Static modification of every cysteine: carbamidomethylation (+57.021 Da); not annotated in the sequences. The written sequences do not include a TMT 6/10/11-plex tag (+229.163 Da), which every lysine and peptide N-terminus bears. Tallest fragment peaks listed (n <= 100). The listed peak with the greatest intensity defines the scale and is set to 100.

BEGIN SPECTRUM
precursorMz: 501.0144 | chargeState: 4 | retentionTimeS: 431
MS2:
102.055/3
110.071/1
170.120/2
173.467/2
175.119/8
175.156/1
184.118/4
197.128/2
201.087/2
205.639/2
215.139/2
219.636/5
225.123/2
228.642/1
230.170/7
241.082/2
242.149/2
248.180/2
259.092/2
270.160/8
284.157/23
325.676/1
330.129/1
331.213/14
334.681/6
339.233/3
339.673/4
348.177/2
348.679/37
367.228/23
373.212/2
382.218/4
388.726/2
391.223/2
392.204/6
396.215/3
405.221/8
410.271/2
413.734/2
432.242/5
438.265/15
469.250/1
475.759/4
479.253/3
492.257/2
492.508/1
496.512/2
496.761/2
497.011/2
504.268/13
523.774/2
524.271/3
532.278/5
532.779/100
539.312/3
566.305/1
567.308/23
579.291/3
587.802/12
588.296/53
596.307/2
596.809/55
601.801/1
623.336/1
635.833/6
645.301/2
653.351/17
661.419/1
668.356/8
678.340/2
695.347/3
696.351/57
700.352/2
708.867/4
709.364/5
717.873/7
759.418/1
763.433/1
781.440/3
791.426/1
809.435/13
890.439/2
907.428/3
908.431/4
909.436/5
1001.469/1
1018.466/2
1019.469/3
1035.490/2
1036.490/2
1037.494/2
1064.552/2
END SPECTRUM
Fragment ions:
102.055 → imm. E
110.071 → imm. H
175.119 → y1
184.118 → b1^2
201.087 → internal-AE
219.636 → b2^2
230.170 → tag ion
241.082 → internal-EE-H2O
242.149 → internal-LQ
259.092 → internal-EE
284.157 → b3^2
330.129 → internal-AEE
331.213 → y3^2
339.233 → a1
339.673 → b4-H2O^2
348.679 → b4^2
367.228 → b1
388.726 → y4^2
396.215 → b5-H2O^2
405.221 → b5^2
410.271 → a2
432.242 → y5^2
438.265 → b2
469.250 → b6^2
475.759 → y6^2
496.512 → precursor-H2O^4
496.761 → precursor-NH3^4
497.011 → precursor-NH3^4 M+1
504.268 → y7^2
523.774 → y8-H2O^2
524.271 → y8-NH3^2
532.779 → y8^2
539.312 → a3
567.308 → b3
587.802 → y9-H2O^2
588.296 → y9-NH3^2
596.809 → y9^2
653.351 → y10^2
661.419 → y3
668.356 → a4
678.340 → b4-H2O
696.351 → b4
708.867 → y11-H2O^2
709.364 → y11-NH3^2
717.873 → y11^2
759.418 → y4-NH3
781.440 → a5
791.426 → b5-H2O
809.435 → b5
1064.552 → y8
Possible identities:
- HAEELQGGSSDKER (0.99)
Modifications: only the fixed ones
Chemical formula: C77[13C]8H139N23[15N]2O30
Calculated monoisotopic mass: 2000.0329 Da
Precursor error: -2.2 ppm
Bonds covered: 12 of 13
Protein: Uncharacterized protein (CTHT_0043130, G0SAQ6)
Residues: 513-526
Protein's organism: Chaetomium thermophilum
Order not shown by the fragments: K12-E13

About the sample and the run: Origin (species): Thermochaetoides thermophila. Mycelium ground in liquid nitrogen, phenol extraction, trypsin digestion, TMT-10plex labelling, high-pH reversed-phase fractionation; HILIC glycopeptide enrichment with PNGase F deglycosylation; nanoLC-MS/MS data-dependent acquisition on Orbitrap. Recorded for this sample: strain: CGMCC 3.17990; material: mycelium; medium: CCM medium; time: 3 days growth; temperature: 30, 50 and 55 °C mixed in one TMT set; fraction: 1. The protein sample was treated with trypsin for digestion. Peptides were fragmented with HCD and the spectra were recorded on Q Exactive Plus.